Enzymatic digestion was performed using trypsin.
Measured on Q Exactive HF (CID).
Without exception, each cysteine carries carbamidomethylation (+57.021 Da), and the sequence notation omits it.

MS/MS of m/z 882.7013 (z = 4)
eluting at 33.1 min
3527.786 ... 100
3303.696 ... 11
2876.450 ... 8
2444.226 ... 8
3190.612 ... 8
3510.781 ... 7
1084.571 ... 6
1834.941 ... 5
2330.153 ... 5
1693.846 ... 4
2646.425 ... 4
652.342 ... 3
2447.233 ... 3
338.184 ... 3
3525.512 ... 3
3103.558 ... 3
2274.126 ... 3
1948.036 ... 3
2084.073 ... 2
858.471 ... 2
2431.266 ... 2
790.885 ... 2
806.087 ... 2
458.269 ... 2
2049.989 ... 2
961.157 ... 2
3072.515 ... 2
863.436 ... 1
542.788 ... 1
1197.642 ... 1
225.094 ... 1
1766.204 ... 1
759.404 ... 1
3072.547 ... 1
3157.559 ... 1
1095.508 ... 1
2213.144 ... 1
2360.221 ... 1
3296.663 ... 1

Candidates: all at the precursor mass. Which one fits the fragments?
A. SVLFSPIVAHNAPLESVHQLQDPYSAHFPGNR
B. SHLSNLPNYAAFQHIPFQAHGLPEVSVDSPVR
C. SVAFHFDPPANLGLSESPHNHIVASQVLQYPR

SHLSNLPNYAAFQHIPFQAHGLPEVSVDSPVR, option B. Matched b and y ion counts: 0 for A, 24 for B and 0 for C.

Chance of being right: 0.99
Annotation:
ion	m/z
p	3527.79
y30	3303.70
y26	2876.45
b22	2444.23
y29	3190.61
y10	1084.57
y17	1834.94
b15	1693.85
b6	652.34
b3	338.18
y28	3103.56
b20	2274.13
y18	1948.04
y8	858.47
y22	2431.27
b14^2	790.89
y4	458.27
b8	863.44
y10^2	542.79
y11	1197.64
b2	225.09
y7	759.40
b29	3157.56
y20	2213.14
y21	2360.22